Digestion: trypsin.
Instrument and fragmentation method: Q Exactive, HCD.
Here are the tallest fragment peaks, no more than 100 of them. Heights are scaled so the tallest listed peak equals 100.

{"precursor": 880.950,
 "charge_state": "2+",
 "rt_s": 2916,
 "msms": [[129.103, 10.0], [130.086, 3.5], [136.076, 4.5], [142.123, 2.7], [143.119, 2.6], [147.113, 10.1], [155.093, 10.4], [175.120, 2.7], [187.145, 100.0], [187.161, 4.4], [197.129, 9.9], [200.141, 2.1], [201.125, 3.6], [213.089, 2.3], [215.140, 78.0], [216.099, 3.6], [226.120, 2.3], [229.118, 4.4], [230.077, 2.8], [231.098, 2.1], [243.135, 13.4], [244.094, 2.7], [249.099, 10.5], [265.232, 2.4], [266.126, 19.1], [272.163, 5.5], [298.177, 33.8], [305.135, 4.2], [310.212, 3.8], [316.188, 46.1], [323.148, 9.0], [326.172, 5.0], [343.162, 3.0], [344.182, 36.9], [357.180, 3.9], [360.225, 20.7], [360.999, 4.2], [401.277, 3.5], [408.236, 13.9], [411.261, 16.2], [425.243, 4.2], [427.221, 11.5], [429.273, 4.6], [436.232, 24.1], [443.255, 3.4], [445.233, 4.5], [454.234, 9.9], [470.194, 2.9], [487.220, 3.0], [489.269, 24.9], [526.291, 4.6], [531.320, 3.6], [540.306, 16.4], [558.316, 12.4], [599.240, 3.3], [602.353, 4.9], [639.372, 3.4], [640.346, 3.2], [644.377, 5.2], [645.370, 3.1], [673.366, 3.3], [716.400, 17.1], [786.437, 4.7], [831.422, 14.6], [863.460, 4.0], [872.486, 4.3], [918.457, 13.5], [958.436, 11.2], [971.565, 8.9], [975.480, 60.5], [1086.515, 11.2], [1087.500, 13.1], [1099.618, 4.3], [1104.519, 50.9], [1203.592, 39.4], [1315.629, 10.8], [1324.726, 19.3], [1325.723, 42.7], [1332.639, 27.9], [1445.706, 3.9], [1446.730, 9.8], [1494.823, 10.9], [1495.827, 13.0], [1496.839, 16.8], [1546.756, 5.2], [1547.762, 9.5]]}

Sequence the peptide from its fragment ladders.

Precursor neutral mass is 1759.885 Da (m/z 880.950, charge state 2+).

With water plus a proton (19.018) as the starting point, the y ladder from the C-terminus reads:
y1 147.113: +128.095 = K
y3 360.225: +213.112 = a gap that fits G + R, or N + V (order open)
y4 489.269: +129.044 = E
y5 602.353: +113.084 = L/I
y6 716.400: +114.047 = N
y7 831.422: +115.022 = D
y8 918.457: +87.035 = S
y9 975.480: +57.023 = G
y10 1104.519: +129.039 = E
y11 1203.592: +99.073 = V
y12 1332.639: +129.047 = E
y13 1445.706: +113.067 = L/I
y14 1546.756: +101.050 = T
Remainder from the last y ion to MH+: 214.14 = a gap that fits L/I + T (order open)

b series, reading in from the N-terminus, initial value a proton (1.007):
b2 215.140: +214.133 = a gap that fits L/I + T (order open)
b3 316.188: +101.048 = T
b4 429.273: +113.085 = L/I
b5 558.316: +129.043 = E

These singly charged ions give only part of the sequence: {214.133}TLEVEGSDNLE{213.112}K. L is written for L/I.

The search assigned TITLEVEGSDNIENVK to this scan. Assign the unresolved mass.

TI weighs 214.132, for the gap of 214.133.
NV weighs 213.111, for the gap of 213.112.
The whole peptide comes to 1759.884 Da, against 1759.885 measured.

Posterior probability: 90%
Ion assignments: y(1)-18 129.10, y(1)-17 130.09, y(1) 147.11, a(2) 187.15, b(2)-18 197.13, internal EV-28 201.13, b(2) 215.14, internal EN-28 216.10, internal EV 229.12, internal DN 230.08, internal LE 243.14, internal EN 244.09, b(3)-18 298.18, b(3) 316.19, internal TLE-18 326.17, internal DNI 343.16, internal TLE 344.18, internal NIE 357.18, y(3) 360.23, a(4) 401.28, b(4)-18 411.26, b(4) 429.27, internal TLEV 443.26, y(4) 489.27, b(5)-18 540.31, b(5) 558.32, y(5) 602.35, b(6)-18 639.37, y(6) 716.40, y(7) 831.42, y(8) 918.46, y(9) 975.48, y(10)-18 1086.52, y(10)-17 1087.50, y(10) 1104.52, y(11) 1203.59, y(12) 1332.64, y(13) 1445.71, y(14) 1546.76, y(14) iso1 1547.76
Further peaks fit a co-eluting peptide: HQGLPQEVLNENLLR (2+), giving y(1) 175.12, b(2) 266.13, b(3) 323.15, b(4) 436.23, y(5) 644.38, y(9) 1099.62, y(11) 1324.73